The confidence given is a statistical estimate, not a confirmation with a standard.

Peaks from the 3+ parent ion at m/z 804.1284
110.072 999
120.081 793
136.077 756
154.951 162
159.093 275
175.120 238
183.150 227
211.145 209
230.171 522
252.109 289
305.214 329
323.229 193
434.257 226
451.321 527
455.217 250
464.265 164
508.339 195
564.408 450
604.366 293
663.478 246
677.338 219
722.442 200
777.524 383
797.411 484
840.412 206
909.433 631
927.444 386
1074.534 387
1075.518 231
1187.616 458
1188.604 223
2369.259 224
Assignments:
110.072: immonium H
120.081: immonium F
136.077: immonium Y
183.150: internal-LP-CO
211.145: internal-LP
252.109: internal-HN
305.214: cleaved tag
434.257: b(1)
451.321: y(1)
464.265: internal-LVHN
564.408: y(2)
663.478: y(3)
677.338: b(3)
777.524: y(4)
840.412: b(4)
909.433: b(5)-H2O
927.444: b(5)
1187.616: b(7)
Suggested sequence: (+304.21)-EENYSFLPLVHNVIK(+304.21)
Confidence in the match: 99%
Modifications: a TMTpro tag on the N-terminus and a TMTpro tag on K15; Calculated mass: 2409.3553 Da; Mass error: +3.3 ppm; Matched intensity: 66%; Cleavages seen: 9 of 14; Species: Mus musculus; Observed mass: 2409.363 Da; Order not fixed by the main ion series: E2-N3, F6-L7, P8-H11

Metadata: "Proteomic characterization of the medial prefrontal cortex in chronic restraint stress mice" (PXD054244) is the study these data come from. The origin of the sample is Mus musculus. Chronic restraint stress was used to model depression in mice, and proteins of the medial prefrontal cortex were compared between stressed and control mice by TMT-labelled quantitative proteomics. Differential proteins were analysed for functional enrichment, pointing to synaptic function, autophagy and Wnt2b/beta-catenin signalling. Recorded for this sample: material: medial prefrontal cortex. Digestion of the proteins employed trypsin. Acquisition was done on Orbitrap Fusion Lumos.